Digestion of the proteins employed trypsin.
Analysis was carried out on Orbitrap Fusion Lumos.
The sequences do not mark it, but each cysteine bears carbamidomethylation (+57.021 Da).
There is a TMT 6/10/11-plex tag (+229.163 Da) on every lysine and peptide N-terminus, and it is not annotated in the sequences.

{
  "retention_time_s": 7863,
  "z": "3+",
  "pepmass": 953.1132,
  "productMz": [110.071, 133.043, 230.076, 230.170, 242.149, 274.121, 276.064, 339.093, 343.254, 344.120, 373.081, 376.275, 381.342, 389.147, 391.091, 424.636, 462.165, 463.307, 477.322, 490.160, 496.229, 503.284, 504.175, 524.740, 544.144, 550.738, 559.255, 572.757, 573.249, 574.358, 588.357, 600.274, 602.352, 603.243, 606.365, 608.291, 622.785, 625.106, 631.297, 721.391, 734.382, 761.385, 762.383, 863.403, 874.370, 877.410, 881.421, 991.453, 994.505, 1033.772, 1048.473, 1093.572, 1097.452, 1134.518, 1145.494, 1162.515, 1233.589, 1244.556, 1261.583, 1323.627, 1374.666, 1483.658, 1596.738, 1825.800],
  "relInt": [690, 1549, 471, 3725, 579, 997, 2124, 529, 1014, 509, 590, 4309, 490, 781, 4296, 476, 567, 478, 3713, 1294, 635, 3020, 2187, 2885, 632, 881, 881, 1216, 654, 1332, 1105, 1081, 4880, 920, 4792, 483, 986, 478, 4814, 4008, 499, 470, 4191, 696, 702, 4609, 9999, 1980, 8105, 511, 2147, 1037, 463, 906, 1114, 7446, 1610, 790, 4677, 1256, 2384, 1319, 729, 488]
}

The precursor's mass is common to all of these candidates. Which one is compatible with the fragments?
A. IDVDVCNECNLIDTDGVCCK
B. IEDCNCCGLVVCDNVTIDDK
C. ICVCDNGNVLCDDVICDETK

Option C: ICVCDNGNVLCDDVICDETK.

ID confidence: 99%
Ions assigned:
881.421	y5
994.505	y6
1162.515	b8
602.352	b3
606.365	y3
1261.583	b9
877.410	b5
376.275	y1
391.091	internal-CDD
762.383	b4
721.391	y4
230.170	cleaved tag
477.322	y2
503.284	b2
1374.666	b10
504.175	internal-LCDD
1048.473	b7
276.064	internal-CD
991.453	b6
1233.589	a9
133.043	Imm-C(cam)
574.358	a3
1483.658	y10
490.160	internal-CDDV
1323.627	y9
1145.494	b8-17
588.357	y3-18
1093.572	y7
343.254	b1
274.121	internal-LC
1134.518	a8
1244.556	b9-17
389.147	internal-LCD
1596.738	y11
863.403	y5-18
734.382	a4
230.076	internal-DN